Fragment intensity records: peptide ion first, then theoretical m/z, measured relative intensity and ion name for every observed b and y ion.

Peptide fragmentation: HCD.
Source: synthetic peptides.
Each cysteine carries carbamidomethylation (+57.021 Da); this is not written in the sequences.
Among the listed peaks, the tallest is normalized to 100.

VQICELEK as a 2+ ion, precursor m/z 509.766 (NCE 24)
mz:791.397 | i:100 | ion:y_6
mz:228.134 | i:56 | ion:b_2
mz:678.313 | i:25 | ion:y_5
mz:501.249 | i:11 | ion:b_4
mz:460.231 | i:11 | ion:y_7(2+)
mz:919.455 | i:10 | ion:y_7
mz:341.218 | i:5 | ion:b_3
mz:147.113 | i:4 | ion:y_1
mz:518.282 | i:3 | ion:y_4
mz:276.155 | i:3 | ion:y_2
mz:389.239 | i:3 | ion:y_3
mz:396.202 | i:2 | ion:y_6(2+)
mz:339.660 | i:1 | ion:y_5(2+)
mz:872.418 | i:1 | ion:b_7
mz:743.376 | i:1 | ion:b_6
mz:630.292 | i:1 | ion:b_5

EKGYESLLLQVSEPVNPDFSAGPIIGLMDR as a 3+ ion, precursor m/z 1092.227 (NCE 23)
mz:971.534 | i:100 | ion:y_9
mz:1488.752 | i:85 | ion:y_14
mz:744.879 | i:83 | ion:y_14(2+)
mz:899.961 | i:77 | ion:y_17(2+)
mz:591.292 | i:71 | ion:y_5
mz:1129.603 | i:67 | ion:y_11
mz:914.513 | i:59 | ion:y_8
mz:175.119 | i:56 | ion:y_1
mz:1042.571 | i:52 | ion:y_10
mz:1033.556 | i:46 | ion:b_9
mz:1476.758 | i:43 | ion:b_13
mz:1161.615 | i:38 | ion:b_10
mz:1347.715 | i:36 | ion:b_12
mz:920.472 | i:34 | ion:b_8
mz:1260.683 | i:31 | ion:b_11
mz:1234.646 | i:25 | ion:y_23(2+)
mz:801.901 | i:23 | ion:y_15(2+)
mz:704.376 | i:23 | ion:y_6
mz:1057.533 | i:21 | ion:y_20(2+)
mz:1276.672 | i:20 | ion:y_12
mz:1334.704 | i:18 | ion:y_25(2+)
mz:1152.573 | i:17 | ion:b_21(2+)
mz:1602.794 | i:17 | ion:y_15
mz:1121.562 | i:15 | ion:y_21(2+)
mz:457.760 | i:15 | ion:y_8(2+)
mz:1786.922 | i:14 | ion:b_16
mz:421.186 | i:14 | ion:y_3
mz:1391.699 | i:14 | ion:y_13
mz:1672.879 | i:13 | ion:b_15
mz:1178.104 | i:11 | ion:y_22(2+)
mz:290.146 | i:11 | ion:y_2
mz:517.282 | i:10 | ion:b_9(2+)

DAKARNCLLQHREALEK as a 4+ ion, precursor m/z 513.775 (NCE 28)
mz:622.676 | i:100 | ion:y_15(3+)
mz:635.995 | i:98 | ion:b_16(3+)
mz:579.977 | i:86 | ion:y_14(3+)
mz:147.113 | i:35 | ion:y_1
mz:592.981 | i:26 | ion:b_15(3+)
mz:555.286 | i:21 | ion:b_14(3+)
mz:646.355 | i:12 | ion:y_16(3+)
mz:562.315 | i:10 | ion:y_9(2+)
mz:505.773 | i:9 | ion:y_8(2+)
mz:832.426 | i:8 | ion:b_14(2+)
mz:187.071 | i:8 | ion:b_2
mz:796.907 | i:7 | ion:b_13(2+)
mz:504.265 | i:7 | ion:y_12(3+)
mz:465.235 | i:6 | ion:b_8(2+)
mz:531.607 | i:5 | ion:b_13(3+)
mz:888.968 | i:5 | ion:b_15(2+)

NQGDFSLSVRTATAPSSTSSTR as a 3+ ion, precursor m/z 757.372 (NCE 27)
mz:1014.503 | i:100 | ion:y_20(2+)
mz:822.395 | i:27 | ion:y_8
mz:243.109 | i:27 | ion:b_2
mz:854.945 | i:25 | ion:y_17(2+)
mz:928.479 | i:24 | ion:y_18(2+)
mz:754.887 | i:17 | ion:y_15(2+)
mz:411.701 | i:17 | ion:y_8(2+)
mz:985.993 | i:14 | ion:y_19(2+)
mz:811.429 | i:12 | ion:y_16(2+)
mz:994.480 | i:6 | ion:y_10
mz:661.837 | i:5 | ion:y_13(2+)
mz:893.432 | i:5 | ion:y_9
mz:725.342 | i:5 | ion:y_7
mz:415.157 | i:5 | ion:b_4
mz:711.371 | i:4 | ion:y_14(2+)
mz:447.220 | i:3 | ion:y_9(2+)
mz:638.310 | i:3 | ion:y_6
mz:724.860 | i:2 | ion:b_14(2+)
mz:300.130 | i:2 | ion:b_3
mz:551.278 | i:2 | ion:y_5
mz:1448.713 | i:2 | ion:b_14
mz:638.818 | i:1 | ion:b_12(2+)
mz:603.299 | i:1 | ion:b_11(2+)
mz:689.341 | i:1 | ion:b_13(2+)
mz:1166.565 | i:1 | ion:y_12
mz:1078.533 | i:1 | ion:y_21(2+)
mz:450.231 | i:1 | ion:y_4
mz:175.119 | i:1 | ion:y_1
mz:1065.517 | i:1 | ion:y_11
mz:762.342 | i:1 | ion:b_7
mz:954.458 | i:1 | ion:b_19(2+)

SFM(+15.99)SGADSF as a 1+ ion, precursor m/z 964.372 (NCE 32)
mz:382.143 | i:100 | ion:b_3
mz:235.108 | i:69 | ion:b_2
mz:253.118 | i:33 | ion:y_2
mz:712.261 | i:33 | ion:b_7
mz:526.197 | i:27 | ion:b_5
mz:597.234 | i:22 | ion:b_6
mz:583.236 | i:18 | ion:y_6
mz:166.086 | i:16 | ion:y_1
mz:469.175 | i:16 | ion:b_4
mz:368.145 | i:14 | ion:y_3
mz:730.271 | i:12 | ion:y_7
mz:496.204 | i:5 | ion:y_5
mz:799.293 | i:3 | ion:b_8

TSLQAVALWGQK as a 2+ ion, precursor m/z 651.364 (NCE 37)
mz:518.272 | i:100 | ion:y_4
mz:332.193 | i:84 | ion:y_3
mz:702.393 | i:80 | ion:y_6
mz:872.499 | i:76 | ion:y_8
mz:801.462 | i:56 | ion:y_7
mz:631.356 | i:48 | ion:y_5
mz:189.087 | i:41 | ion:b_2
mz:1000.557 | i:20 | ion:y_9
mz:147.113 | i:19 | ion:y_1
mz:275.171 | i:12 | ion:y_2
mz:302.171 | i:7 | ion:b_3
mz:430.230 | i:6 | ion:b_4
mz:1113.641 | i:6 | ion:y_10

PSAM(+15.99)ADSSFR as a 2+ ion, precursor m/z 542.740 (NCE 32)
mz:987.420 | i:100 | ion:y_9
mz:682.315 | i:84 | ion:y_6
mz:900.388 | i:64 | ion:y_8
mz:496.251 | i:63 | ion:y_4
mz:185.092 | i:56 | ion:b_2
mz:256.129 | i:48 | ion:b_3
mz:611.278 | i:40 | ion:y_5
mz:829.351 | i:38 | ion:y_7
mz:175.119 | i:28 | ion:y_1
mz:403.165 | i:19 | ion:b_4
mz:415.179 | i:11 | ion:y_7(2+)
mz:494.214 | i:10 | ion:y_9(2+)
mz:450.698 | i:8 | ion:y_8(2+)
mz:409.219 | i:7 | ion:y_3

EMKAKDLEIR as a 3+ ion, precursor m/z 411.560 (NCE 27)
mz:417.246 | i:100 | ion:y_3
mz:288.203 | i:74 | ion:y_2
mz:530.330 | i:58 | ion:y_4
mz:486.795 | i:55 | ion:y_8(2+)
mz:645.357 | i:54 | ion:y_5
mz:422.748 | i:32 | ion:y_7(2+)
mz:175.119 | i:31 | ion:y_1
mz:387.229 | i:15 | ion:y_6(2+)
mz:552.316 | i:14 | ion:y_9(2+)
mz:844.489 | i:10 | ion:y_7
mz:265.668 | i:9 | ion:y_4(2+)
mz:773.452 | i:6 | ion:y_6
mz:588.317 | i:3 | ion:b_5
mz:323.182 | i:2 | ion:y_5(2+)
mz:261.090 | i:2 | ion:b_2
mz:529.781 | i:1 | ion:b_9(2+)
mz:389.185 | i:1 | ion:b_3
mz:703.344 | i:1 | ion:b_6

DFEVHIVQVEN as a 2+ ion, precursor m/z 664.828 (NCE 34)
mz:133.061 | i:100 | ion:y_1
mz:628.273 | i:53 | ion:b_5
mz:741.357 | i:44 | ion:b_6
mz:968.484 | i:33 | ion:b_8
mz:840.425 | i:31 | ion:b_7
mz:262.103 | i:17 | ion:y_2
mz:263.103 | i:13 | ion:b_2
mz:392.145 | i:13 | ion:b_3
mz:1067.552 | i:12 | ion:b_9
mz:484.745 | i:10 | ion:b_8(2+)
mz:361.172 | i:5 | ion:y_3
mz:491.214 | i:5 | ion:b_4
mz:1196.595 | i:3 | ion:b_10
mz:420.716 | i:3 | ion:b_7(2+)
mz:489.230 | i:2 | ion:y_4
mz:371.182 | i:2 | ion:b_6(2+)
mz:838.442 | i:1 | ion:y_7
mz:534.280 | i:1 | ion:b_9(2+)
mz:1066.553 | i:1 | ion:y_9
mz:588.299 | i:1 | ion:y_5

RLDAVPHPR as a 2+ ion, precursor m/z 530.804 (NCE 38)
mz:175.119 | i:100 | ion:y_1
mz:789.437 | i:27 | ion:b_7
mz:676.389 | i:24 | ion:y_6
mz:385.219 | i:23 | ion:b_3
mz:506.283 | i:17 | ion:y_4
mz:272.172 | i:14 | ion:y_2
mz:555.325 | i:14 | ion:b_5
mz:791.416 | i:9 | ion:y_7
mz:904.500 | i:9 | ion:y_8

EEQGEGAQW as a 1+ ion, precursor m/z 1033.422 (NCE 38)
mz:259.092 | i:100 | ion:b_2
mz:387.151 | i:66 | ion:b_3
mz:205.097 | i:63 | ion:y_1
mz:444.173 | i:58 | ion:b_4
mz:333.156 | i:47 | ion:y_2
mz:573.215 | i:15 | ion:b_5
mz:701.274 | i:12 | ion:b_7
mz:630.237 | i:11 | ion:b_6

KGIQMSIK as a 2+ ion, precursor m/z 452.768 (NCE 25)
mz:776.433 | i:100 | ion:y_7
mz:147.113 | i:62 | ion:y_1
mz:758.423 | i:32 | ion:b_7
mz:606.328 | i:14 | ion:y_5
mz:645.339 | i:13 | ion:b_6
mz:719.412 | i:11 | ion:y_6
mz:478.269 | i:8 | ion:y_4
mz:260.197 | i:7 | ion:y_2
mz:347.229 | i:6 | ion:y_3
mz:558.307 | i:3 | ion:b_5
mz:299.208 | i:2 | ion:b_3
mz:323.173 | i:2 | ion:b_6(2+)
mz:427.266 | i:2 | ion:b_4
mz:186.124 | i:2 | ion:b_2
mz:379.715 | i:1 | ion:b_7(2+)